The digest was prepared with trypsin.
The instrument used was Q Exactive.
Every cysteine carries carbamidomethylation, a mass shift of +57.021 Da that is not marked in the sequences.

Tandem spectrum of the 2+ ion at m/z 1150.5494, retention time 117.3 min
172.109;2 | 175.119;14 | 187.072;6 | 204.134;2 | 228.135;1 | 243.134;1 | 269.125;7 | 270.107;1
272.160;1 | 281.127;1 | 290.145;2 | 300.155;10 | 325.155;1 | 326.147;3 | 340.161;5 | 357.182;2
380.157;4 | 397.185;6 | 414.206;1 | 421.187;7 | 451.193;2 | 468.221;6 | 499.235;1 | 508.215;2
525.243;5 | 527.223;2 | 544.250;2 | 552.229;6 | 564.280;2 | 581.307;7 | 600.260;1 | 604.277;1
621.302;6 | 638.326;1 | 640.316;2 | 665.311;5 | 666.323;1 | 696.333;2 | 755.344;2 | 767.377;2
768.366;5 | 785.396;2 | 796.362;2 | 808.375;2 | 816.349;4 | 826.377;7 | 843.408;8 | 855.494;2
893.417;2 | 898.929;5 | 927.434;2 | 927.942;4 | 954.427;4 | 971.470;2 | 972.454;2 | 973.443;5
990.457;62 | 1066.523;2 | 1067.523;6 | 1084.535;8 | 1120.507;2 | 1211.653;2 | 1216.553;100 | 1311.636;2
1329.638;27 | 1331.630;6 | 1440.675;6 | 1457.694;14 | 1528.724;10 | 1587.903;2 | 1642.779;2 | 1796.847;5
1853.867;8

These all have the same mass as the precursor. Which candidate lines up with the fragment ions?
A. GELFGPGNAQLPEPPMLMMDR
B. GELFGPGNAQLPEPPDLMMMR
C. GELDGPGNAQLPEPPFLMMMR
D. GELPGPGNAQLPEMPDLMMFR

It is A, GELFGPGNAQLPEPPMLMMDR. How many b and y ions match? 22 for A, 19 for B, 3 for C and 3 for D.

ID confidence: near certain, 99%
Explained peaks:
1216.553: y10
990.457: y8
1329.638: y11
1457.694: y12
175.119: y1
1528.724: y13
300.155: b3
1853.867: y17
1084.535: b11
843.408: b9
581.307: int(PGNAQL)
269.125: int(PGN)
826.377: b9-NH3
421.187: y3
468.221: int(PGNAQ)
187.072: b2
1067.523: b11-NH3
552.229: y4
1440.675: y12-NH3
665.311: y5
1796.847: y16
973.443: y8-NH3
898.929: y16 2+
340.161: int(PGNA)
954.427: b10-NH3
927.942: y17 2+ isotope
326.147: int(GPGN)
755.344: b8-NH3
1066.523: b11-H2O
893.417: y7
927.434: y17 2+
1642.779: y14
290.145: y2
1311.636: y11-H2O
796.362: y6
640.316: b7-H2O
972.454: y8-H2O
971.470: b10
600.260: y10-NH3 2+
272.160: a3
243.134: int(EL)